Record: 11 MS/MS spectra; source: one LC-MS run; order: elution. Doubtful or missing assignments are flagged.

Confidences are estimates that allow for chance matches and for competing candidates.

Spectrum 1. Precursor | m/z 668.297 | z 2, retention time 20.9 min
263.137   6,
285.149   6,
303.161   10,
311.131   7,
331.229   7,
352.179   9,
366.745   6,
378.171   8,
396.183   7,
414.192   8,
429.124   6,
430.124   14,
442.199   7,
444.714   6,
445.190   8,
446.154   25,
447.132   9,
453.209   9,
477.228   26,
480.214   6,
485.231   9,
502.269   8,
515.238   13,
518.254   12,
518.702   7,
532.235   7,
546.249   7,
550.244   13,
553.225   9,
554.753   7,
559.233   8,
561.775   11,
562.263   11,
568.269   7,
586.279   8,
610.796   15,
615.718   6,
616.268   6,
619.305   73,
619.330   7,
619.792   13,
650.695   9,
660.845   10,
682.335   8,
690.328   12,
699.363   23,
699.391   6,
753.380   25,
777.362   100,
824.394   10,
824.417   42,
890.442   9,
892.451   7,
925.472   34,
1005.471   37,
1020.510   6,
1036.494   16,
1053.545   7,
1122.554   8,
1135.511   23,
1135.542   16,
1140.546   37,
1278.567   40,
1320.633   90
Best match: SNEDISDEDLAK
Confidence: strong, 85%
PTMs: none | Molecular formula: C53H86N14O26
Peak labels:
331.229: y3
429.124: b4-NH3
445.190: internal EDIS
446.154: b4
447.132: internal SDED
559.233: b5
616.268: y11-NH3++
690.328: y6
777.362: y7
890.442: y8
1005.471: y9

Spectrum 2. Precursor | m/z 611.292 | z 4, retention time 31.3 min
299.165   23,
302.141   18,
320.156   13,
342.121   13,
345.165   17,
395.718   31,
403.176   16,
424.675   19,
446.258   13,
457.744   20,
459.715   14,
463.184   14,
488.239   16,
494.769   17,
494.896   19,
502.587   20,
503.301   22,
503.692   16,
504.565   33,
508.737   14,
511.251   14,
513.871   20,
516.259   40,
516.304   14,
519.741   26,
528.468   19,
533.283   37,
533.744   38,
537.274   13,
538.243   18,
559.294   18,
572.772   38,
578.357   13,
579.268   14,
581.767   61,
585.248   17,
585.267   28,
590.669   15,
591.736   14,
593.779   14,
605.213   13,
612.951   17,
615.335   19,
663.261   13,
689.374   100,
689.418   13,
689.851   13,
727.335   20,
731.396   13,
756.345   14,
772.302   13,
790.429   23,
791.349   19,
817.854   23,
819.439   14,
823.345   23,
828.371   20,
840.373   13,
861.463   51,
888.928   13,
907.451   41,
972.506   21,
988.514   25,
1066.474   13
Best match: SHNHPSYIEPYQGAATGVGGIMR
Confidence: strong, 90%
PTMs: none | Molecular formula: C106H160N32O33S
Peak labels:
395.718: y8++
403.176: b7-H2O++
457.744: y10-H2O++
459.715: b8-H2O++
516.259: y5-NH3
533.283: y5
559.294: y12++
572.772: b10-H2O++
581.767: b10++
585.267: b16+++
615.335: y6-NH3
689.374: y7
727.335: b12++
790.429: y8
791.349: b14++
823.345: b7
861.463: y9
972.506: y11-NH3

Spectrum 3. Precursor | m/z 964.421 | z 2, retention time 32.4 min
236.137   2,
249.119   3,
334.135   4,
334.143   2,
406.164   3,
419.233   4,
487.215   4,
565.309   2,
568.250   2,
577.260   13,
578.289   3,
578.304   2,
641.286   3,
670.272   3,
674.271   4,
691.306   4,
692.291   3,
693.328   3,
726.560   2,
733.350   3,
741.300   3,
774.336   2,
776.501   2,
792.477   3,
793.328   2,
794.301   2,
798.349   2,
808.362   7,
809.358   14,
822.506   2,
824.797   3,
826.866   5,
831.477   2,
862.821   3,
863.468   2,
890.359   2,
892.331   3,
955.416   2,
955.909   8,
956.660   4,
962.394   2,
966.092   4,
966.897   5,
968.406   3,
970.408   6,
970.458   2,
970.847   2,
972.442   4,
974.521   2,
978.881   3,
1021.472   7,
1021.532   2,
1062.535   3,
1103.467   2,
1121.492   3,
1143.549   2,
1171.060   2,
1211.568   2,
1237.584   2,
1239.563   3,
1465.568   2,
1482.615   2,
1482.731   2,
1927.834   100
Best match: FEGLEDTDGGVDDGFAQR
Confidence: strong, 85%
PTMs: none | Molecular formula: C81H118N22O33
Peak labels:
249.119: a2
334.143: b3
578.304: y5
691.306: b6
693.328: y6
741.300: y14++
774.336: b7-H2O
808.362: y7
955.416: precursor-H2O++
955.909: precursor-NH3++
1021.472: y10
1927.834: precursor

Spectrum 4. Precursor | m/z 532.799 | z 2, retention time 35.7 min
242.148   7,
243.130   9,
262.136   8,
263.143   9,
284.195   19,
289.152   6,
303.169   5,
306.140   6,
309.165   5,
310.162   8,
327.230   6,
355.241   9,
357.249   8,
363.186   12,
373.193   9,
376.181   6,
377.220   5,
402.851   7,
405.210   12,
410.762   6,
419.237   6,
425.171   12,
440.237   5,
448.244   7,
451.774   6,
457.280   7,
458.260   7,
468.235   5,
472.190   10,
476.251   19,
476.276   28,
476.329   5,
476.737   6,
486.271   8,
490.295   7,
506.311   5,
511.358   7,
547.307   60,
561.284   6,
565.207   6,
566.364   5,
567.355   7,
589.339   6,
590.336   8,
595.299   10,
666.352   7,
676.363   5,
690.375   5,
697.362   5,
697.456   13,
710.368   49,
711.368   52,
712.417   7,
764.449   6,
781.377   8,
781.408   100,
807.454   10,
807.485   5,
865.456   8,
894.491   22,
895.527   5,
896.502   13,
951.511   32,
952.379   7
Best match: LGLAYALTDK
Confidence: very strong, 99%
PTMs: none | Molecular formula: C49H81N11O15
Peak labels:
242.148: internal GLA
262.136: y2
284.195: b3
355.241: b4
363.186: y3
405.210: internal GLAY
458.260: y4-H2O
476.276: y4
547.307: y5
589.339: b6
710.368: y6
781.408: y7
894.491: y8
951.511: y9

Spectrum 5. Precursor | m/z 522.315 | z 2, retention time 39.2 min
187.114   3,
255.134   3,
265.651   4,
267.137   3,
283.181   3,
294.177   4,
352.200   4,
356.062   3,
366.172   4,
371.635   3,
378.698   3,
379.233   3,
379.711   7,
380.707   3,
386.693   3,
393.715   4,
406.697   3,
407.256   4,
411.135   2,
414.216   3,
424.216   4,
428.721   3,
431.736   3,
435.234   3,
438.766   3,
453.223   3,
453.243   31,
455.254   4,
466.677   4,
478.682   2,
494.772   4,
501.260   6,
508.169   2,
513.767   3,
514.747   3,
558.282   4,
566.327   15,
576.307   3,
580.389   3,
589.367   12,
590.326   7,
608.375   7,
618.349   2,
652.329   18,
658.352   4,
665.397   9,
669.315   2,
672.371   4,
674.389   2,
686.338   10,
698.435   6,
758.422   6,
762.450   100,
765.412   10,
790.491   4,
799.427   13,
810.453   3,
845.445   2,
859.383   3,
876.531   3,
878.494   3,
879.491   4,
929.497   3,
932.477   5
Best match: APIPVLPTVH
Confidence: moderate, 75%
Peak labels:
379.233: b4
435.234: y4-H2O
453.243: y4
566.327: y5
665.397: y6
762.450: y7

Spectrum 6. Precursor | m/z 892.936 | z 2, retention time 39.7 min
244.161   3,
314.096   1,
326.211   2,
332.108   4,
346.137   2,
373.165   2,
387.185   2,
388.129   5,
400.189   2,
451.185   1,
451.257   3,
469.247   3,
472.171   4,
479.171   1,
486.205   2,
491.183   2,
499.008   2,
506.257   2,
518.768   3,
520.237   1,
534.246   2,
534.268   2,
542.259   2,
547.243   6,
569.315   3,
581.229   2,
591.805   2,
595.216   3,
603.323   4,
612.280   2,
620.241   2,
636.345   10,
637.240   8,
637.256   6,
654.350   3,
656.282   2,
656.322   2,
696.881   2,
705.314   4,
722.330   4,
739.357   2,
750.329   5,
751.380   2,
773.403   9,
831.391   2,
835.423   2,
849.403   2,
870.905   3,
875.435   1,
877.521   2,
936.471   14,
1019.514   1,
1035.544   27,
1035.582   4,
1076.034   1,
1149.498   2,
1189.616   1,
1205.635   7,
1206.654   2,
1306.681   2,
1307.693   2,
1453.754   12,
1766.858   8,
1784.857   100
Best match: DTDFTGIVYHANYLR
Confidence: very strong, 99%
PTMs: none | Molecular formula: C81H117N21O25
Peak labels:
314.096: b3-H2O
332.108: b3
479.171: b4
486.205: internal YHAN
603.323: y10++
636.345: y5
637.240: b6
722.330: a7
750.329: b7
773.403: y6
831.391: b8-H2O
835.423: y14++
849.403: b8
936.471: y7
1035.544: y8
1149.498: b10
1205.635: y10
1306.681: y11
1307.693: y11 13C
1453.754: y12
1784.857: precursor

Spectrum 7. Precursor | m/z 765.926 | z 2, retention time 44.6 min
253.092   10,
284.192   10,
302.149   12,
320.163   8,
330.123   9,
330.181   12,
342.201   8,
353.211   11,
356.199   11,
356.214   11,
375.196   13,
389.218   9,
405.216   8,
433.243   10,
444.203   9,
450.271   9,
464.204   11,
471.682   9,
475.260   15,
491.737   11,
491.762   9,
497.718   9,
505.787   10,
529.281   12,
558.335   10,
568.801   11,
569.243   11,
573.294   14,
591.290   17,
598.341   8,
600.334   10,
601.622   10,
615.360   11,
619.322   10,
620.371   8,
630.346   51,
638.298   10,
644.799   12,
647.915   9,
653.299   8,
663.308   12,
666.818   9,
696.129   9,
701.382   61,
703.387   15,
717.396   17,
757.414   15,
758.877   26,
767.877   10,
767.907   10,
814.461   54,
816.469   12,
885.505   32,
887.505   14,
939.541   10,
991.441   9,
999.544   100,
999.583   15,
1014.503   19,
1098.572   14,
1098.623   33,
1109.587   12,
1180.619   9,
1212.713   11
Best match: ATFIVNALAPAEVSK
Confidence: very strong, 99%
PTMs: none | Molecular formula: C70H115N17O21
Peak labels:
302.149: b3-H2O
320.163: b3
433.243: b4
491.762: y10-NH3++
630.346: y6
701.382: y7
717.396: b7
757.414: precursor-NH3++
814.461: y8
885.505: y9
999.544: y10
1098.623: y11
1180.619: b12-H2O

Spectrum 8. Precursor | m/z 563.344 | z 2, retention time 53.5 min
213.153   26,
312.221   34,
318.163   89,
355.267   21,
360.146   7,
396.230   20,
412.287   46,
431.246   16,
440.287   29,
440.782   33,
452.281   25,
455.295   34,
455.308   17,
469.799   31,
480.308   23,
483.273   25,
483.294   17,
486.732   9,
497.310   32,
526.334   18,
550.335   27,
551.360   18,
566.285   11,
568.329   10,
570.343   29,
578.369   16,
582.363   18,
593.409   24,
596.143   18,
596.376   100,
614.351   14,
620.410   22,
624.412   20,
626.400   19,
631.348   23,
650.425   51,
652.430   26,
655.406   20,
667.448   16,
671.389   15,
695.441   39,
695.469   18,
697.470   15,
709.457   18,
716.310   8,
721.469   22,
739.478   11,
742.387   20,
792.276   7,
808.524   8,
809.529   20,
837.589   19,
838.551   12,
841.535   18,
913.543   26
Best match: LVVVGAGVIGLE
Confidence: weak, 60%
Peak labels:
312.221: b3
318.163: y3
431.246: y4
578.369: b7-H2O
596.376: b7
667.448: a8
695.441: b8
808.524: b9
913.543: y10

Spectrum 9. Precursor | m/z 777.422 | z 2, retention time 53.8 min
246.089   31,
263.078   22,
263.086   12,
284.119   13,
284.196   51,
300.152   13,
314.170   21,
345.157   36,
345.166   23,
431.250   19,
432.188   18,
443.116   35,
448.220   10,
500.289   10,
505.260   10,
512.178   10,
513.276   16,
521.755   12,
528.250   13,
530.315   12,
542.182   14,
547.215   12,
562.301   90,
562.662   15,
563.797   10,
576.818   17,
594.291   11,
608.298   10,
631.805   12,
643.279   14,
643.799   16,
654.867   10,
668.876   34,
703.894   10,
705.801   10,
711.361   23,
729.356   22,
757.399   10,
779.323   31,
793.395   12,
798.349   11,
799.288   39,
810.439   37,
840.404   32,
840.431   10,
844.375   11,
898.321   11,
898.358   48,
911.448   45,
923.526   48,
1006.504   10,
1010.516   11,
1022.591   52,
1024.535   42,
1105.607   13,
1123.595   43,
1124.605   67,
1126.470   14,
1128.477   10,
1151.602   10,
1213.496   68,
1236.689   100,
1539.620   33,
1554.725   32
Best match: ALEPLDNSAIVLVAE
Confidence: strong, 90%
PTMs: none | Molecular formula: C69H116N16O24
Peak labels:
284.196: internal AIV
300.152: y3-H2O
314.170: b3
431.250: y4
530.315: y5
840.404: b8
911.448: b9
1006.504: b10-H2O
1024.535: b10
1105.607: b11-H2O
1123.595: b11
1236.689: b12

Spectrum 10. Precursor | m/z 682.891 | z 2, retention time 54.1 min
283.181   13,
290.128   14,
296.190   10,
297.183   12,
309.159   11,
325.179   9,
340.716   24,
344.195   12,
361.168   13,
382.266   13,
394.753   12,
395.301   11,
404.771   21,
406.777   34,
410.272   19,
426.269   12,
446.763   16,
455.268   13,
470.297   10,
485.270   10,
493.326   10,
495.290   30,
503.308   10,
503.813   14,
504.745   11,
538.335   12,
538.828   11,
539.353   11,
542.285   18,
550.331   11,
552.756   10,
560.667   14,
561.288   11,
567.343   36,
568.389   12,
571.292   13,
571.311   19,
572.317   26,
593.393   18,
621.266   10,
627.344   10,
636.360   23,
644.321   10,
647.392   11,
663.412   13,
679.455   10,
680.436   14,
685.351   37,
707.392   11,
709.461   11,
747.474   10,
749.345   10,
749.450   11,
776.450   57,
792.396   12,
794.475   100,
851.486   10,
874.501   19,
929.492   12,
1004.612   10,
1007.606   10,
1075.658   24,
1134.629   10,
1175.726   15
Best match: IGSPVLLNPIAVGD
Confidence: strong, 85%
PTMs: none | Molecular formula: C62H105N15O19
Peak labels:
361.168: y4
539.353: a6
567.343: b6
571.311: y6
680.436: b7
685.351: y7
794.475: b8
874.501: b9-NH3
1004.612: b10
1075.658: b11

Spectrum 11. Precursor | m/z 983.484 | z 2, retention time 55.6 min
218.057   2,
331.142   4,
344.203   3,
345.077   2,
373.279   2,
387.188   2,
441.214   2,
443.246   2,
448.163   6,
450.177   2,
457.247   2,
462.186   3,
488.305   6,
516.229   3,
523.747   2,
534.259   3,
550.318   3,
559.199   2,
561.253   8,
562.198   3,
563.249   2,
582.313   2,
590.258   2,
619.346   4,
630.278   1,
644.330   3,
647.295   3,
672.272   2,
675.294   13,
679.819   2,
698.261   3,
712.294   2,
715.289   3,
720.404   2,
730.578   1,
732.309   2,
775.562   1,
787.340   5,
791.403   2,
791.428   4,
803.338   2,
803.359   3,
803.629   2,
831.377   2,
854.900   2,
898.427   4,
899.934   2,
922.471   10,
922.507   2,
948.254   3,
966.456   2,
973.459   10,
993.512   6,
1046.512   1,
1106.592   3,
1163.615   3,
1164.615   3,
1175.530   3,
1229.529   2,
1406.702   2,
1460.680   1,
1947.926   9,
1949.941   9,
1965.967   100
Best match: IGC[Carbamidomethyl]MVNGAGLAMATMDIIK
Confidence: very strong, 99%
PTMs: carbamidomethylation on C3 | Molecular formula: C82H144N22O25S4
Peak labels:
331.142: b3
373.279: y3
462.186: b4
488.305: y4
561.253: b5
582.313: y11++
619.346: y5
647.295: a6
675.294: b6
715.289: b7-NH3
720.404: y6
732.309: b7
791.428: y7
803.359: b8
898.427: y17++
922.471: y8
973.459: b10
993.512: y9
1106.592: y10
1163.615: y11
1164.615: y11 13C
1175.530: b12
1229.529: b13-NH3
1965.967: precursor

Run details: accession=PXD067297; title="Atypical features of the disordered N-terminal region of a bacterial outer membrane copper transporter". The sample is from Caulobacter vibrioides NA1000. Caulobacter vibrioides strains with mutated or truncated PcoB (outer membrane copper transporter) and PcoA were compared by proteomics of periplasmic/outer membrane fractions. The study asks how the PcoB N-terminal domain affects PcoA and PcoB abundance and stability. Sample details: strain: NA1000; medium: PYE. Enzymatic digestion was performed using trypsin. Instrument | timsTOF Pro.